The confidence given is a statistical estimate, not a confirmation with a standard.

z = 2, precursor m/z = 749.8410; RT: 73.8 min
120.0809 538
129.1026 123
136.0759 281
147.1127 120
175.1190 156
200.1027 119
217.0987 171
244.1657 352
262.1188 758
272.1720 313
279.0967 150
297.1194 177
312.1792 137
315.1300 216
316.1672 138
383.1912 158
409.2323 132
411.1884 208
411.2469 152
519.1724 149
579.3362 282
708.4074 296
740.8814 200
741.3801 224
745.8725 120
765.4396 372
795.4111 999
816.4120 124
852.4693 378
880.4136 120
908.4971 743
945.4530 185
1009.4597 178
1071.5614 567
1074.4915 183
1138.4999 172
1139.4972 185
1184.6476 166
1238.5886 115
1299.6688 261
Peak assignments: 147.1127 = y1 +K | 383.1912 = y6++ | 880.4136 = y7 +D | 1009.4597 = y8 +E | 1138.4999 = y9 +E | 262.1188 = b2 +FN | 129.1026 = y1-H2O | 816.4120 = y7-CH4SO | 945.4530 = y8-CH4SO | 1074.4915 = y9-CH4SO | 120.0809 = imm(F) | 1139.4972 = y9 isotope
Top candidate: FNVEEDM[Oxidation]TEQIK
Match probability: 99%
Other candidates: none in contention
Mods: oxidation on M7
Molecular formula: C63H99N15O25S
Error: +1.1 ppm
Cleavages seen: 6 of 11
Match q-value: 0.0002
From protein: S-adenosylmethionine-dependent nucleotide dehydratase RSAD2 (RSAD2, Q8WXG1)
Residues: 227-238
Measured neutral mass: 1497.667 Da

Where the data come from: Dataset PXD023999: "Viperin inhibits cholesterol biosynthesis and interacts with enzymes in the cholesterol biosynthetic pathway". The material is from Homo sapiens. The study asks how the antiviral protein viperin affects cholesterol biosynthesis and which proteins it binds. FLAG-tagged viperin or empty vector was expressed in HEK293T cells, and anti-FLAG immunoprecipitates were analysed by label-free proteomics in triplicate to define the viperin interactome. Experimental condition: strain: HEK293T; material: cells; genotype: 3x-FLAG-viperin overexpression; treatment: anti-FLAG pull-down; extract: anti-FLAG immunoprecipitation. Cleavage enzyme: trypsin. Spectra were acquired by HCD fragmentation; the instrument was Orbitrap Fusion.